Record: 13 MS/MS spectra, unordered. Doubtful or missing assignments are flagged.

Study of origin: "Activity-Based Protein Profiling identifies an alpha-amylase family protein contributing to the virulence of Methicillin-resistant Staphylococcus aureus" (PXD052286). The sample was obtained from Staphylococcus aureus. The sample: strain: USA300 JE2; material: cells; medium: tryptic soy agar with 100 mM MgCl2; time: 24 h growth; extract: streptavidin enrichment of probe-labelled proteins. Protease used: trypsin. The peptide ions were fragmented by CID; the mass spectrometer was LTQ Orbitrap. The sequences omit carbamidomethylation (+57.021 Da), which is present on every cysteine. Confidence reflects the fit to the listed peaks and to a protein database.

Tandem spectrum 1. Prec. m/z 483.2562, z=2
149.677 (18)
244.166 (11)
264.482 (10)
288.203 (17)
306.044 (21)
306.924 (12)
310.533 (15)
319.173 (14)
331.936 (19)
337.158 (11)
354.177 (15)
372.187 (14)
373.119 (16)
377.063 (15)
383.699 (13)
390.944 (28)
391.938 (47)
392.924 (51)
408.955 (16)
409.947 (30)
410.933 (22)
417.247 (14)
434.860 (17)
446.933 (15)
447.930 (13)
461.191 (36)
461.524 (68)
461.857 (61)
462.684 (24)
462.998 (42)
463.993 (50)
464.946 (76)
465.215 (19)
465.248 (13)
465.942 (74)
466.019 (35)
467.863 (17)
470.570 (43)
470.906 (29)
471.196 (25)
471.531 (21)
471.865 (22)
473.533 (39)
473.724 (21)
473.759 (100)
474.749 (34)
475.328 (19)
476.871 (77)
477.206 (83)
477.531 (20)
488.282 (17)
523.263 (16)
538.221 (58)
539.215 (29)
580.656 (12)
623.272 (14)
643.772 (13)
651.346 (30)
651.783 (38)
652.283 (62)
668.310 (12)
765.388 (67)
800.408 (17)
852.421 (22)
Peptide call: LSNYAELR (very likely, 90%)
Chemical formula: C42H68N12O14
Intensity explained: 9%
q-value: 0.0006
Fragment matches:
149.677 (18) n/a
244.166 (11) n/a
264.482 (10) n/a
288.203 (17) y2+
306.044 (21) n/a
306.924 (12) n/a
310.533 (15) n/a
319.173 (14) n/a
331.936 (19) n/a
337.158 (11) n/a
354.177 (15) n/a
372.187 (14) n/a
373.119 (16) n/a
377.063 (15) n/a
383.699 (13) n/a
390.944 (28) n/a
391.938 (47) n/a
392.924 (51) n/a
408.955 (16) n/a
409.947 (30) n/a
410.933 (22) n/a
417.247 (14) y3+
434.860 (17) n/a
446.933 (15) n/a
447.930 (13) n/a
461.191 (36) n/a
461.524 (68) n/a
461.857 (61) n/a
462.684 (24) n/a
462.998 (42) n/a
463.993 (50) n/a
464.946 (76) n/a
465.215 (19) n/a
465.248 (13) n/a
465.942 (74) n/a
466.019 (35) n/a
467.863 (17) n/a
470.570 (43) n/a
470.906 (29) n/a
471.196 (25) n/a
471.531 (21) n/a
471.865 (22) n/a
473.533 (39) n/a
473.724 (21) n/a
473.759 (100) n/a
474.749 (34) n/a
475.328 (19) n/a
476.871 (77) n/a
477.206 (83) n/a
477.531 (20) n/a
488.282 (17) y4+
523.263 (16) n/a
538.221 (58) n/a
539.215 (29) n/a
580.656 (12) n/a
623.272 (14) n/a
643.772 (13) n/a
651.346 (30) y5+
651.783 (38) n/a
652.283 (62) n/a
668.310 (12) n/a
765.388 (67) y6+
800.408 (17) n/a
852.421 (22) y7+

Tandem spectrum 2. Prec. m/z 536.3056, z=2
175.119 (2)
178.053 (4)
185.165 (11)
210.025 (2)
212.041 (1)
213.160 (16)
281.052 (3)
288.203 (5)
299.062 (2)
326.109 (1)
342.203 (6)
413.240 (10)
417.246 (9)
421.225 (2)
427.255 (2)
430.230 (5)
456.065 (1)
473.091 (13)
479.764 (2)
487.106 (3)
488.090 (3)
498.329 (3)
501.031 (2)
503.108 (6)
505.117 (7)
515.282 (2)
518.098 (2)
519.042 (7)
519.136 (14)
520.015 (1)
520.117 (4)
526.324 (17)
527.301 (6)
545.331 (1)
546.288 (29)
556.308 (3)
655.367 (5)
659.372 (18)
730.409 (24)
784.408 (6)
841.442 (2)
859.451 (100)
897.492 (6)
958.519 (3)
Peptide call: IVEALEELR (near certain, 99%)
Chemical formula: C47H82N12O16
Intensity explained: 78%
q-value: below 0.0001
Organism: Staphylococcus aureus
Fragment matches:
175.119 (2) y1+
178.053 (4) n/a
185.165 (11) a2+
210.025 (2) n/a
212.041 (1) n/a
213.160 (16) b2+
281.052 (3) n/a
288.203 (5) y2+
299.062 (2) n/a
326.109 (1) n/a
342.203 (6) b3+
413.240 (10) b4+
417.246 (9) y3+
421.225 (2) y7-H2O++
427.255 (2) n/a
430.230 (5) y7++
456.065 (1) n/a
473.091 (13) n/a
479.764 (2) y8++
487.106 (3) n/a
488.090 (3) n/a
498.329 (3) a5+
501.031 (2) n/a
503.108 (6) n/a
505.117 (7) n/a
515.282 (2) n/a
518.098 (2) n/a
519.042 (7) n/a
519.136 (14) n/a
520.015 (1) n/a
520.117 (4) n/a
526.324 (17) b5+
527.301 (6) precursor-H2O++
545.331 (1) n/a
546.288 (29) y4+
556.308 (3) n/a
655.367 (5) b6+
659.372 (18) y5+
730.409 (24) y6+
784.408 (6) b7+
841.442 (2) y7-H2O+
859.451 (100) y7+
897.492 (6) b8+
958.519 (3) y8+

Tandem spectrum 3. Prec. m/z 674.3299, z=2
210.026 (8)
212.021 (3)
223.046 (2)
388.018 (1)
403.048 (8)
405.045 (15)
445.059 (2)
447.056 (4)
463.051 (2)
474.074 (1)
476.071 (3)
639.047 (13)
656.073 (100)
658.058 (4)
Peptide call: QVLSSDWNVGDK (toss-up, 60%)
Fragment matches: -

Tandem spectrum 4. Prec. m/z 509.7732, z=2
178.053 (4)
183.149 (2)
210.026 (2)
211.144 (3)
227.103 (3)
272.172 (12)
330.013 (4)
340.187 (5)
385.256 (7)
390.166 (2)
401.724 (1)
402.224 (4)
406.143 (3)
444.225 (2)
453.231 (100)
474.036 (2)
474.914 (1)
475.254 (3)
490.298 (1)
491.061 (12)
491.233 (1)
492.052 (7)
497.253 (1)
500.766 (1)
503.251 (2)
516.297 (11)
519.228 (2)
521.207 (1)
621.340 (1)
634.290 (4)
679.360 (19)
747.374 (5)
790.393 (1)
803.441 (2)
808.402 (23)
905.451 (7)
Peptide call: LPEYMIPR (near certain, 99%)
Chemical formula: C47H75N11O12S
Intensity explained: 82%
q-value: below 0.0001
Fragment matches:
178.053 (4) n/a
183.149 (2) a2+
210.026 (2) n/a
211.144 (3) b2+
227.103 (3) PE internal
272.172 (12) y2+
330.013 (4) n/a
340.187 (5) b3+
385.256 (7) y3+
390.166 (2) PEY internal
401.724 (1) n/a
402.224 (4) n/a
406.143 (3) n/a
444.225 (2) y7-H2O++
453.231 (100) y7++
474.036 (2) n/a
474.914 (1) n/a
475.254 (3) a4+
490.298 (1) n/a
491.061 (12) n/a
491.233 (1) n/a
492.052 (7) n/a
497.253 (1) n/a
500.766 (1) precursor-H2O++
503.251 (2) b4+
516.297 (11) y4+
519.228 (2) n/a
521.207 (1) PEYM internal
621.340 (1) n/a
634.290 (4) b5+
679.360 (19) y5+
747.374 (5) b6+
790.393 (1) y6-H2O+
803.441 (2) n/a
808.402 (23) y6+
905.451 (7) y7+

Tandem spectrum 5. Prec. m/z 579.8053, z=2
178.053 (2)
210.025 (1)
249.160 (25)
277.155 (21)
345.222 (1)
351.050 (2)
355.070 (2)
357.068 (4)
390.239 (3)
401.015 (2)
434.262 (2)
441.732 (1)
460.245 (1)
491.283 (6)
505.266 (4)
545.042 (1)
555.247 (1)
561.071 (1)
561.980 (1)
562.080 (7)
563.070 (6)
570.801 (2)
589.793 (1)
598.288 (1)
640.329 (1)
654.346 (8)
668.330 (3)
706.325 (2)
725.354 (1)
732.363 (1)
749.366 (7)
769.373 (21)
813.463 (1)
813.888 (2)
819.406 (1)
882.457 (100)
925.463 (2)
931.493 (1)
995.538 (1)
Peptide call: YIIDYGSISK (near certain, 99%)
Chemical formula: C54H83N11O17
Intensity explained: 79%
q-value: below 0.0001
Fragment matches:
178.053 (2) n/a
210.025 (1) n/a
249.160 (25) a2+
277.155 (21) b2+
345.222 (1) n/a
351.050 (2) n/a
355.070 (2) n/a
357.068 (4) n/a
390.239 (3) b3+
401.015 (2) n/a
434.262 (2) y4+
441.732 (1) y8++
460.245 (1) n/a
491.283 (6) y5+
505.266 (4) b4+
545.042 (1) n/a
555.247 (1) n/a
561.071 (1) n/a
561.980 (1) n/a
562.080 (7) n/a
563.070 (6) n/a
570.801 (2) precursor-H2O++
589.793 (1) n/a
598.288 (1) n/a
640.329 (1) n/a
654.346 (8) y6+
668.330 (3) b5+
706.325 (2) n/a
725.354 (1) b6+
732.363 (1) n/a
749.366 (7) n/a
769.373 (21) y7+
813.463 (1) n/a
813.888 (2) n/a
819.406 (1) n/a
882.457 (100) y8+
925.463 (2) b8+
931.493 (1) n/a
995.538 (1) y9+

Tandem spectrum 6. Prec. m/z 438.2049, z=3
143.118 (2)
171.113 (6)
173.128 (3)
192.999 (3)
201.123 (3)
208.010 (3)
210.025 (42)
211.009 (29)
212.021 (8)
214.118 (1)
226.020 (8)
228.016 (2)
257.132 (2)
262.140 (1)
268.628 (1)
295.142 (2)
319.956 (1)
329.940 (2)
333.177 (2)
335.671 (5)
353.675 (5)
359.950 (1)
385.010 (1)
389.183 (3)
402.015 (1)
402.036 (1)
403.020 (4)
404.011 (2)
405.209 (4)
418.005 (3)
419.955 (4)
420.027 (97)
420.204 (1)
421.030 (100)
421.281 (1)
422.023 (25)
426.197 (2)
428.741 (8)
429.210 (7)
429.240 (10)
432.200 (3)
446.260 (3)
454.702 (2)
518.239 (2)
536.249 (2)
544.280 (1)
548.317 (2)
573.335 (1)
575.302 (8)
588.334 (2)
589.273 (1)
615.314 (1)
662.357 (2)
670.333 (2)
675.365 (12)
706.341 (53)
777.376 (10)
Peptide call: IHYYEAMTER (toss-up, 60%)
Fragment matches:
143.118 (2) n/a
171.113 (6) n/a
173.128 (3) n/a
192.999 (3) n/a
201.123 (3) n/a
208.010 (3) n/a
210.025 (42) n/a
211.009 (29) n/a
212.021 (8) n/a
214.118 (1) n/a
226.020 (8) n/a
228.016 (2) n/a
257.132 (2) n/a
262.140 (1) n/a
268.628 (1) y4++
295.142 (2) y5-H2O++
319.956 (1) n/a
329.940 (2) n/a
333.177 (2) n/a
335.671 (5) n/a
353.675 (5) n/a
359.950 (1) n/a
385.010 (1) n/a
389.183 (3) b6++
402.015 (1) n/a
402.036 (1) n/a
403.020 (4) n/a
404.011 (2) n/a
405.209 (4) y3+
418.005 (3) n/a
419.955 (4) n/a
420.027 (97) n/a
420.204 (1) n/a
421.030 (100) n/a
421.281 (1) n/a
422.023 (25) n/a
426.197 (2) n/a
428.741 (8) n/a
429.210 (7) n/a
429.240 (10) n/a
432.200 (3) precursor-H2O+++
446.260 (3) n/a
454.702 (2) b7++
518.239 (2) y4-H2O+
536.249 (2) y4+
544.280 (1) n/a
548.317 (2) n/a
573.335 (1) n/a
575.302 (8) n/a
588.334 (2) n/a
589.273 (1) y5-H2O+
615.314 (1) n/a
662.357 (2) n/a
670.333 (2) n/a
675.365 (12) n/a
706.341 (53) n/a
777.376 (10) n/a

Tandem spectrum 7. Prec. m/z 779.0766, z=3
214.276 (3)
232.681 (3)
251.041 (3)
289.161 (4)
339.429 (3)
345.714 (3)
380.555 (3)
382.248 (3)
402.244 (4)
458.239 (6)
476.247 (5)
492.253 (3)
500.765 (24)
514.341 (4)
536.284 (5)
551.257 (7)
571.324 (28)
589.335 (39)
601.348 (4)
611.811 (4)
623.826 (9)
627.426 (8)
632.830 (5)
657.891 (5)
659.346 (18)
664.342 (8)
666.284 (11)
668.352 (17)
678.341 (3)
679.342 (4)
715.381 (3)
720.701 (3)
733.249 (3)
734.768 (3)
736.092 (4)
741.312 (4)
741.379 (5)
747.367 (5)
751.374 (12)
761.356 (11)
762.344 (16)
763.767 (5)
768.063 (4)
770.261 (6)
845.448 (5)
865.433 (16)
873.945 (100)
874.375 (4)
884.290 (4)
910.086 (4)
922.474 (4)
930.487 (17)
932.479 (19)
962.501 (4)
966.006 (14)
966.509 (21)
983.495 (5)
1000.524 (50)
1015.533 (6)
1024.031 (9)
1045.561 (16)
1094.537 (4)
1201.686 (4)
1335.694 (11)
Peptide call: GFTVAIPNYTSLAPMLEQLNR (very likely, 90%)
Chemical formula: C105H167N27O31S
Intensity explained: 59%
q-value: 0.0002
Organism: Staphylococcus aureus
Fragment matches:
214.276 (3) n/a
232.681 (3) n/a
251.041 (3) n/a
289.161 (4) y2+
339.429 (3) n/a
345.714 (3) n/a
380.555 (3) n/a
382.248 (3) n/a
402.244 (4) y3+
458.239 (6) b5-H2O+
476.247 (5) b5+
492.253 (3) y8-NH3++
500.765 (24) y8++
514.341 (4) n/a
536.284 (5) y9++
551.257 (7) n/a
571.324 (28) b6-H2O+
589.335 (39) b6+
601.348 (4) n/a
611.811 (4) n/a
623.826 (9) n/a
627.426 (8) n/a
632.830 (5) n/a
657.891 (5) n/a
659.346 (18) y5+
664.342 (8) n/a
666.284 (11) n/a
668.352 (17) n/a
678.341 (3) n/a
679.342 (4) n/a
715.381 (3) n/a
720.701 (3) n/a
733.249 (3) n/a
734.768 (3) n/a
736.092 (4) n/a
741.312 (4) n/a
741.379 (5) n/a
747.367 (5) n/a
751.374 (12) n/a
761.356 (11) n/a
762.344 (16) n/a
763.767 (5) n/a
768.063 (4) n/a
770.261 (6) n/a
845.448 (5) n/a
865.433 (16) y15-NH3++
873.945 (100) y15++
874.375 (4) n/a
884.290 (4) n/a
910.086 (4) n/a
922.474 (4) n/a
930.487 (17) y16++
932.479 (19) n/a
962.501 (4) n/a
966.006 (14) y17++
966.509 (21) y17++ isotope
983.495 (5) y8-NH3+
1000.524 (50) y8+
1015.533 (6) y18++
1024.031 (9) n/a
1045.561 (16) n/a
1094.537 (4) n/a
1201.686 (4) n/a
1335.694 (11) b13+

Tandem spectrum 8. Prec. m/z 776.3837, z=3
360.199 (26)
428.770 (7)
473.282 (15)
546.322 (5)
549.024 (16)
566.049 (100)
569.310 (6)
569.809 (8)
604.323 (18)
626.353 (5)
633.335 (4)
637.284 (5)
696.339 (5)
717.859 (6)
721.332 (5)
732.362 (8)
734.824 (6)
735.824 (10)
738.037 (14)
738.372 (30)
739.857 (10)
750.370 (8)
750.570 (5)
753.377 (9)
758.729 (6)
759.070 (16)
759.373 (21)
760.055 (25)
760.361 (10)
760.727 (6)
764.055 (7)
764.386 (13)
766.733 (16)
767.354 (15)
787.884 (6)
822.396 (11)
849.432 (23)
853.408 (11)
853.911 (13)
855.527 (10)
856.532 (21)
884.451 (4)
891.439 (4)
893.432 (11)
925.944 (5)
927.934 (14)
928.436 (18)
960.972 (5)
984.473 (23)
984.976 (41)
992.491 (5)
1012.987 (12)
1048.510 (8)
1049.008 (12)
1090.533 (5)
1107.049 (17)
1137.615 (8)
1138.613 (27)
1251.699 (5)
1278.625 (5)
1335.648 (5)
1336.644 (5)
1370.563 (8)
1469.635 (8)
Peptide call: SGYVTELVSNDIGVASMMLGAGR (near certain, 99%)
Chemical formula: C98H163N27O34S2
Intensity explained: 20%
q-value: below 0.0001
Organism: Staphylococcus aureus
Fragment matches:
360.199 (26) y4+
428.770 (7) n/a
473.282 (15) y5+
546.322 (5) n/a
549.024 (16) n/a
566.049 (100) n/a
569.310 (6) n/a
569.809 (8) n/a
604.323 (18) y6+
626.353 (5) n/a
633.335 (4) n/a
637.284 (5) b6+
696.339 (5) y14++
717.859 (6) n/a
721.332 (5) n/a
732.362 (8) b7-H2O+
734.824 (6) n/a
735.824 (10) n/a
738.037 (14) n/a
738.372 (30) n/a
739.857 (10) y15++
750.370 (8) b7+
750.570 (5) n/a
753.377 (9) n/a
758.729 (6) n/a
759.070 (16) n/a
759.373 (21) n/a
760.055 (25) n/a
760.361 (10) n/a
760.727 (6) n/a
764.055 (7) n/a
764.386 (13) n/a
766.733 (16) n/a
767.354 (15) n/a
787.884 (6) n/a
822.396 (11) y8+
849.432 (23) b8+
853.408 (11) n/a
853.911 (13) n/a
855.527 (10) n/a
856.532 (21) n/a
884.451 (4) n/a
891.439 (4) n/a
893.432 (11) y9+
925.944 (5) n/a
927.934 (14) n/a
928.436 (18) n/a
960.972 (5) y19++
984.473 (23) n/a
984.976 (41) n/a
992.491 (5) y10+
1012.987 (12) n/a
1048.510 (8) n/a
1049.008 (12) n/a
1090.533 (5) n/a
1107.049 (17) n/a
1137.615 (8) n/a
1138.613 (27) n/a
1251.699 (5) n/a
1278.625 (5) b12+
1335.648 (5) b13+
1336.644 (5) b13+ isotope
1370.563 (8) n/a
1469.635 (8) n/a

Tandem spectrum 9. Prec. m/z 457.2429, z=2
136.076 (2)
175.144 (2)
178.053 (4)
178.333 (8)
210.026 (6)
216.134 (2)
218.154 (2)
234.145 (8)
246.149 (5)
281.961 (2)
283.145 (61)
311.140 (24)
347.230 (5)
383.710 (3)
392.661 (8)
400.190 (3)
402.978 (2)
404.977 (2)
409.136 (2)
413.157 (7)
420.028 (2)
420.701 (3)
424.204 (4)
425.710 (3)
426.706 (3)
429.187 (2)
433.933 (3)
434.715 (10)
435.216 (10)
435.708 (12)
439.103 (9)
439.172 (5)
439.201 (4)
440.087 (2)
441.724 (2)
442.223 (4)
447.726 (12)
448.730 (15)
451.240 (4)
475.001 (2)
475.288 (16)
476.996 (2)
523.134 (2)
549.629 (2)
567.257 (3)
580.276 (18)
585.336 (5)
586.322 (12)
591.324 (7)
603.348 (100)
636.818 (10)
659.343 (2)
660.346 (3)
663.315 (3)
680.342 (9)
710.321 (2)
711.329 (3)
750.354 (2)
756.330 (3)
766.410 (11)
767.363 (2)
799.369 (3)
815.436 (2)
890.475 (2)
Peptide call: FYQQLSK (near certain, 99%)
Chemical formula: C43H64N10O12
Intensity explained: 58%
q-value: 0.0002
Fragment matches:
136.076 (2) imm. Y
175.144 (2) n/a
178.053 (4) n/a
178.333 (8) n/a
210.026 (6) n/a
216.134 (2) y2-H2O+
218.154 (2) n/a
234.145 (8) y2+
246.149 (5) n/a
281.961 (2) n/a
283.145 (61) a2+
311.140 (24) b2+
347.230 (5) y3+
383.710 (3) y6++
392.661 (8) n/a
400.190 (3) n/a
402.978 (2) n/a
404.977 (2) n/a
409.136 (2) n/a
413.157 (7) n/a
420.028 (2) n/a
420.701 (3) n/a
424.204 (4) n/a
425.710 (3) n/a
426.706 (3) n/a
429.187 (2) n/a
433.933 (3) n/a
434.715 (10) n/a
435.216 (10) n/a
435.708 (12) n/a
439.103 (9) n/a
439.172 (5) n/a
439.201 (4) b3+
440.087 (2) n/a
441.724 (2) n/a
442.223 (4) n/a
447.726 (12) n/a
448.730 (15) precursor-NH3++
451.240 (4) n/a
475.001 (2) n/a
475.288 (16) y4+
476.996 (2) n/a
523.134 (2) n/a
549.629 (2) n/a
567.257 (3) b4+
580.276 (18) n/a
585.336 (5) y5-H2O+
586.322 (12) y5-NH3+
591.324 (7) n/a
603.348 (100) y5+
636.818 (10) n/a
659.343 (2) n/a
660.346 (3) n/a
663.315 (3) b5-NH3+
680.342 (9) b5+
710.321 (2) n/a
711.329 (3) n/a
750.354 (2) b6-NH3+
756.330 (3) n/a
766.410 (11) y6+
767.363 (2) n/a
799.369 (3) n/a
815.436 (2) n/a
890.475 (2) n/a

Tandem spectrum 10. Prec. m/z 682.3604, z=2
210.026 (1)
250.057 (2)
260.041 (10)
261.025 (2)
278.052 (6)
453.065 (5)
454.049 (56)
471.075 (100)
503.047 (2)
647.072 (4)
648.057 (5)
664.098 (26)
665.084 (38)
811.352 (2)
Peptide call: NLVLLGGGYGNMR (toss-up, 60%)
Fragment matches:
210.026 (1) n/a
250.057 (2) n/a
260.041 (10) n/a
261.025 (2) n/a
278.052 (6) n/a
453.065 (5) n/a
454.049 (56) n/a
471.075 (100) n/a
503.047 (2) n/a
647.072 (4) n/a
648.057 (5) n/a
664.098 (26) n/a
665.084 (38) n/a
811.352 (2) y8+

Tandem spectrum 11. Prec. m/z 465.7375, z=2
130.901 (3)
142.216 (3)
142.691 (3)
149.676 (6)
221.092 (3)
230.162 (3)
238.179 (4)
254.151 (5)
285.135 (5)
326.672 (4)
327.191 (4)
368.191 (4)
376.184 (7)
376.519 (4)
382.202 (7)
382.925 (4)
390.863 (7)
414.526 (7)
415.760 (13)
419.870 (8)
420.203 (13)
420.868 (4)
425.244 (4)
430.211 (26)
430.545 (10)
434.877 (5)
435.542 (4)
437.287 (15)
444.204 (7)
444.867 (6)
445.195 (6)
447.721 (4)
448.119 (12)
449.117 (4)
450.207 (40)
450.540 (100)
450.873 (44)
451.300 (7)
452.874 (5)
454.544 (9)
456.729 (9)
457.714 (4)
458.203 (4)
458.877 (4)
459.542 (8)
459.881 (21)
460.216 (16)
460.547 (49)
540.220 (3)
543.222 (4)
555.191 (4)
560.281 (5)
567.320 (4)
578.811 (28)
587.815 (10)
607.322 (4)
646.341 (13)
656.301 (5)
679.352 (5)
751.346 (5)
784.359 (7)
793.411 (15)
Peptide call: HFEELQK (very likely, 90%)
Chemical formula: C42H63N11O13
Intensity explained: 9%
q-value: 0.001
Organism: Staphylococcus aureus
Fragment matches:
130.901 (3) n/a
142.216 (3) n/a
142.691 (3) n/a
149.676 (6) n/a
221.092 (3) n/a
230.162 (3) n/a
238.179 (4) n/a
254.151 (5) n/a
285.135 (5) b2+
326.672 (4) n/a
327.191 (4) n/a
368.191 (4) n/a
376.184 (7) n/a
376.519 (4) n/a
382.202 (7) n/a
382.925 (4) n/a
390.863 (7) n/a
414.526 (7) n/a
415.760 (13) n/a
419.870 (8) n/a
420.203 (13) n/a
420.868 (4) n/a
425.244 (4) n/a
430.211 (26) n/a
430.545 (10) n/a
434.877 (5) n/a
435.542 (4) n/a
437.287 (15) n/a
444.204 (7) n/a
444.867 (6) n/a
445.195 (6) n/a
447.721 (4) n/a
448.119 (12) n/a
449.117 (4) n/a
450.207 (40) n/a
450.540 (100) n/a
450.873 (44) n/a
451.300 (7) n/a
452.874 (5) n/a
454.544 (9) n/a
456.729 (9) precursor-H2O++
457.714 (4) n/a
458.203 (4) n/a
458.877 (4) n/a
459.542 (8) n/a
459.881 (21) n/a
460.216 (16) n/a
460.547 (49) n/a
540.220 (3) n/a
543.222 (4) b4+
555.191 (4) n/a
560.281 (5) n/a
567.320 (4) n/a
578.811 (28) n/a
587.815 (10) n/a
607.322 (4) n/a
646.341 (13) y5+
656.301 (5) b5+
679.352 (5) n/a
751.346 (5) n/a
784.359 (7) b6+
793.411 (15) y6+

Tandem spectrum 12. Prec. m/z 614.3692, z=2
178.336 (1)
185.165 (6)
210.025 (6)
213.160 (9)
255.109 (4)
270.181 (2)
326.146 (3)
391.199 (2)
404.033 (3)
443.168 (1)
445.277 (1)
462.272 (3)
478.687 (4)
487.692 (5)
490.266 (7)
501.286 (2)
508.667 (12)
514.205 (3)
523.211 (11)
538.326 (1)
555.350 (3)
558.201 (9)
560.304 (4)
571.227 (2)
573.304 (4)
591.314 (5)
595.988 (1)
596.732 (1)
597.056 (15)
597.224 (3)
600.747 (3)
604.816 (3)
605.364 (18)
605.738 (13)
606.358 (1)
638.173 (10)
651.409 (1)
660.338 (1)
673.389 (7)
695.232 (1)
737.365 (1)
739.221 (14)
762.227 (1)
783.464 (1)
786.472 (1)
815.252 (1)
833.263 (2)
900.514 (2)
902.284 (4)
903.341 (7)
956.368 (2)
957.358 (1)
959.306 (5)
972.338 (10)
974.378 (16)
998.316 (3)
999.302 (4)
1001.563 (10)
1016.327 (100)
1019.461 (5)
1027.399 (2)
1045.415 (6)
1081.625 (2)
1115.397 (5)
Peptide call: ILTNLLDNALK (very likely, 90%)
Chemical formula: C55H98N14O17
Intensity explained: 14%
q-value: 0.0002
Organism: Staphylococcus aureus
Fragment matches:
178.336 (1) n/a
185.165 (6) n/a
210.025 (6) n/a
213.160 (9) n/a
255.109 (4) n/a
270.181 (2) n/a
326.146 (3) n/a
391.199 (2) n/a
404.033 (3) n/a
443.168 (1) n/a
445.277 (1) y4+
462.272 (3) n/a
478.687 (4) n/a
487.692 (5) n/a
490.266 (7) n/a
501.286 (2) y9++
508.667 (12) n/a
514.205 (3) n/a
523.211 (11) n/a
538.326 (1) b5-NH3+
555.350 (3) b5+
558.201 (9) n/a
560.304 (4) y5+
571.227 (2) n/a
573.304 (4) n/a
591.314 (5) n/a
595.988 (1) n/a
596.732 (1) n/a
597.056 (15) n/a
597.224 (3) n/a
600.747 (3) n/a
604.816 (3) n/a
605.364 (18) precursor-H2O++
605.738 (13) n/a
606.358 (1) n/a
638.173 (10) n/a
651.409 (1) b6-NH3+
660.338 (1) n/a
673.389 (7) y6+
695.232 (1) n/a
737.365 (1) n/a
739.221 (14) n/a
762.227 (1) n/a
783.464 (1) b7+
786.472 (1) y7+
815.252 (1) n/a
833.263 (2) n/a
900.514 (2) y8+
902.284 (4) n/a
903.341 (7) n/a
956.368 (2) n/a
957.358 (1) n/a
959.306 (5) n/a
972.338 (10) n/a
974.378 (16) n/a
998.316 (3) n/a
999.302 (4) n/a
1001.563 (10) y9+
1016.327 (100) n/a
1019.461 (5) n/a
1027.399 (2) n/a
1045.415 (6) n/a
1081.625 (2) b10+
1115.397 (5) n/a

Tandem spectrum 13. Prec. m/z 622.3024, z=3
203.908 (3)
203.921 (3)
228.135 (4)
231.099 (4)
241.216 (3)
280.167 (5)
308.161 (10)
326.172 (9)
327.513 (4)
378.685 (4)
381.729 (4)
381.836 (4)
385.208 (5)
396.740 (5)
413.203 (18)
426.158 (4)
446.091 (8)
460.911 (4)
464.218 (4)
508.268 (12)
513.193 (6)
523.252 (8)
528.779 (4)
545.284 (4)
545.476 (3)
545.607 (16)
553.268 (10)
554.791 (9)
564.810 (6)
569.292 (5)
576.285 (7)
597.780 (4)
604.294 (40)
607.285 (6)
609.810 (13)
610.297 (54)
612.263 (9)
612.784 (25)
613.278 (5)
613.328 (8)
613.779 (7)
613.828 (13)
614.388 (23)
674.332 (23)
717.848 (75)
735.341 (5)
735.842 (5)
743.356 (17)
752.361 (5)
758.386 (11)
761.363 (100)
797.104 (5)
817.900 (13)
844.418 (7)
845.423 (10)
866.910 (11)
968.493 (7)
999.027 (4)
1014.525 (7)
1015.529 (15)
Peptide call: ETLSSEIYSVNQTEHK (very likely, 90%)
Chemical formula: C79H125N21O31
Intensity explained: 41%
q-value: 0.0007
Fragment matches:
203.908 (3) n/a
203.921 (3) n/a
228.135 (4) n/a
231.099 (4) b2+
241.216 (3) n/a
280.167 (5) n/a
308.161 (10) n/a
326.172 (9) b3-H2O+
327.513 (4) n/a
378.685 (4) y6++
381.729 (4) n/a
381.836 (4) n/a
385.208 (5) n/a
396.740 (5) n/a
413.203 (18) b4-H2O+
426.158 (4) n/a
446.091 (8) n/a
460.911 (4) n/a
464.218 (4) YSVN internal
508.268 (12) n/a
513.193 (6) n/a
523.252 (8) n/a
528.779 (4) n/a
545.284 (4) n/a
545.476 (3) n/a
545.607 (16) y14+++
553.268 (10) y9++
554.791 (9) n/a
564.810 (6) n/a
569.292 (5) n/a
576.285 (7) n/a
597.780 (4) n/a
604.294 (40) n/a
607.285 (6) n/a
609.810 (13) y10++
610.297 (54) n/a
612.263 (9) n/a
612.784 (25) n/a
613.278 (5) n/a
613.328 (8) n/a
613.779 (7) n/a
613.828 (13) n/a
614.388 (23) n/a
674.332 (23) y11++
717.848 (75) y12++
735.341 (5) n/a
735.842 (5) n/a
743.356 (17) n/a
752.361 (5) y13-H2O++
758.386 (11) n/a
761.363 (100) y13++
797.104 (5) n/a
817.900 (13) y14++
844.418 (7) n/a
845.423 (10) n/a
866.910 (11) n/a
968.493 (7) n/a
999.027 (4) n/a
1014.525 (7) n/a
1015.529 (15) n/a